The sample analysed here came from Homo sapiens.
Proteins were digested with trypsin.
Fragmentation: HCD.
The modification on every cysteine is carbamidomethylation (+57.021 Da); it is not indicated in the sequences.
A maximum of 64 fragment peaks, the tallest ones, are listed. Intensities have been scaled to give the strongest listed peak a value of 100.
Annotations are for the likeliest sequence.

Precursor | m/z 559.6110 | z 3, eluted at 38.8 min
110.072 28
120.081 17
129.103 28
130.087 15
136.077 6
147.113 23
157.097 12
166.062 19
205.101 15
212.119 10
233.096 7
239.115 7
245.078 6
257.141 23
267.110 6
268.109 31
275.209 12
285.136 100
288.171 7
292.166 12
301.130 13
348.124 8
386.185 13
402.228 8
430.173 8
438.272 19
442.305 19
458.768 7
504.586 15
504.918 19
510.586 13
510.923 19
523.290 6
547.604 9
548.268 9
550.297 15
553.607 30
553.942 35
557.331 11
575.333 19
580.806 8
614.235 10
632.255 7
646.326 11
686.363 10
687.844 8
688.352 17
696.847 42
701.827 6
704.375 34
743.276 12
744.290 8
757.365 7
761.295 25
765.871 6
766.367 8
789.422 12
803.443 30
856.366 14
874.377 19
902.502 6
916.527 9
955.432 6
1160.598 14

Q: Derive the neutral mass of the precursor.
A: 1675.811 Da [(m/z − 1.00728) × 3].

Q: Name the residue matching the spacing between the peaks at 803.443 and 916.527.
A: Gap of 113.084 observed, consistent with residue mass 113.084 for leucine or isoleucine (L/I).

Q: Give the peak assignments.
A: 147.113 (y1 +K); 275.209 (y2 +K); 438.272 (y3 +Y); 575.333 (y4 +H); 288.171 (y4(2+)); 704.375 (y5 +E); 803.443 (y6 +V); 402.228 (y6(2+)); 916.527 (y7 +L); 458.768 (y7(2+)); 523.290 (y8(2+) +E); 1160.598 (y9 +D); 580.806 (y9(2+)); 646.326 (y10(2+) +M); 696.847 (y11(2+) +T); 510.586 (y12(3+) +H); 285.136 (b2 +FH); 386.185 (b3 +T); 632.255 (b5 +MD); 761.295 (b6 +E); 874.377 (b7 +L); 129.103 (y1-H2O); 130.087 (y1-NH3); 686.363 (y5-H2O); 687.844 (y11-H2O(2+)); 614.235 (b5-H2O); 856.366 (b7-H2O); 955.432 (b8-H2O); 257.141 (a2); 553.607 (p-H2O(3+)); 553.942 (p-NH3(3+)); 205.101 (int. TM-CO); 233.096 (int. TM); 239.115 (int. HT); 245.078 (int. DE); 267.110 (int. EH); 292.166 (int. YK); 301.130 (int. HY); 348.124 (int. TMD); 430.173 (int. EHY); 110.072 (imm(H)); 120.081 (imm(F)); 136.077 (imm(Y)); 510.923 (y12(3+) 13C)

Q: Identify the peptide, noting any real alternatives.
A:
  FHTMDELVEHYKK [confident, 99%]